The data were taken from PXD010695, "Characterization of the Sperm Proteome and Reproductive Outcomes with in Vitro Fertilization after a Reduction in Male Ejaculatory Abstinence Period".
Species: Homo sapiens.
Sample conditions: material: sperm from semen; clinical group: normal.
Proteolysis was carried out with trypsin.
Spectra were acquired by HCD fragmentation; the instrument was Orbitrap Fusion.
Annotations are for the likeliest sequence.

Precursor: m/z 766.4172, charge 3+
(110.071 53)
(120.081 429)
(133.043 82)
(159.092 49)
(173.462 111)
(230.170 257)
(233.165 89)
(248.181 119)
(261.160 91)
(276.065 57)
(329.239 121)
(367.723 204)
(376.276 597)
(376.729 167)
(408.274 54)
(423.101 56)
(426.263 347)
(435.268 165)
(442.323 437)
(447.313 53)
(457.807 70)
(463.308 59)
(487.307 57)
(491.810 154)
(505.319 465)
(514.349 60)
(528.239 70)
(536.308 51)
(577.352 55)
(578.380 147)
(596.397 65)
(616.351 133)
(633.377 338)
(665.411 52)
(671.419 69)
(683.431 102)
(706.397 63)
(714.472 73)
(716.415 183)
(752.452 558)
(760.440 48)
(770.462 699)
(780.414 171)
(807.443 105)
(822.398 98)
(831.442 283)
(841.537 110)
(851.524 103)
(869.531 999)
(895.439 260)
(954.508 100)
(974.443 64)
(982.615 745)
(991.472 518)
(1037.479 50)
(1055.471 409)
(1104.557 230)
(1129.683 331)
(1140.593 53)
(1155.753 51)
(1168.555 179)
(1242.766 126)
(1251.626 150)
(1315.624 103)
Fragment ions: {"376.276": "y1", "505.319": "y2", "633.377": "y3", "780.414": "y4", "895.439": "y5", "1055.471": "y6", "528.239": "y6^2", "1168.555": "y7", "1315.624": "y8", "329.239": "b1", "442.323": "b2", "596.397": "b4", "683.431": "b5", "770.462": "b6", "869.531": "b7", "982.615": "b8", "1129.683": "b9", "1242.766": "b10", "487.307": "y2-H2O", "616.351": "y3-NH3", "716.415": "y4-CH4SO", "831.442": "y5-CH4SO", "991.472": "y6-CH4SO", "1104.557": "y7-CH4SO", "1251.626": "y8-CH4SO", "752.452": "b6-H2O", "851.524": "b7-H2O", "841.537": "a7", "233.165": "internal LF-CO", "261.160": "internal LF", "276.065": "internal C[+57.0215]D", "423.101": "internal C[+57.0215]DM[+15.9949]", "120.081": "imm. F", "133.043": "imm. C(cam)", "230.170": "intact tag"}
Likeliest peptide: [+229.1629]-VLPGSSVLFLC[+57.0215]DM[+15.9949]QEK[+229.1629] (confident)
Modified residues: a TMT 6/10/11-plex tag on the N-terminus, carbamidomethylation on C11, oxidation on M13 and a TMT 6/10/11-plex tag on K16
Chemical formula: C96[13C]8H171N21[15N]2O30S2
Theoretical neutral mass: 2296.2213 Da
Precursor error: +3.7 ppm
From protein: Isochorismatase domain-containing protein 2 (ISOC2, Q96AB3)
Position in protein: 11-26
Precursor neutral mass: 2296.230 Da
Order taken from the database: P3-G4